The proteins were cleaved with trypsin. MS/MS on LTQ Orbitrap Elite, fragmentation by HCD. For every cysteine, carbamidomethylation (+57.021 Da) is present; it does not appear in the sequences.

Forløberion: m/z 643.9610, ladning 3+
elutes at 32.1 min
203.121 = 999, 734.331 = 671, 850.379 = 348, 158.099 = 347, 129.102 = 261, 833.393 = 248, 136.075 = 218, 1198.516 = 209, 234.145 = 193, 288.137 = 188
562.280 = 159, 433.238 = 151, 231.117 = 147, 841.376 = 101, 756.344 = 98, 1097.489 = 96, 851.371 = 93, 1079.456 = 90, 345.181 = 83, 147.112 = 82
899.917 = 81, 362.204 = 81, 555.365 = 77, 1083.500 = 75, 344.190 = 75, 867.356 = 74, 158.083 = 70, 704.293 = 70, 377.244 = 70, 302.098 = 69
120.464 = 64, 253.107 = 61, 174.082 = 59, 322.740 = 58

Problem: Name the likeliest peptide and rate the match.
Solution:
#1 MVGMGQKDSYVGDEAQSK | 0.99

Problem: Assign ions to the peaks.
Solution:
mz,ion
147.112,y1 +K
234.145,y2 +S
362.204,y3 +Q
433.238,y4 +A
562.280,y5 +E
734.331,y7 +GD
833.393,y8 +V
1083.500,y10 +SY
1198.516,y11 +D
756.344,y14^2 +GQK
850.379,y16^2 +GM
899.917,y17^2 +V
231.117,b2 +MV
288.137,b3 +G
1097.489,b10
129.102,y1-H2O
344.190,y3-H2O
345.181,y3-NH3
841.376,y16-H2O^2
1079.456,b10-H2O
203.121,a2
302.098,int GDE
136.075,immonium Y

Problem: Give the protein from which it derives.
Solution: Actin, cytoplasmic 2 (ACTG1, P63261), residues 44 to 61 (not unique: other genes encoding it, 5).

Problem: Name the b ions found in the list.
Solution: b2, b3 and b10.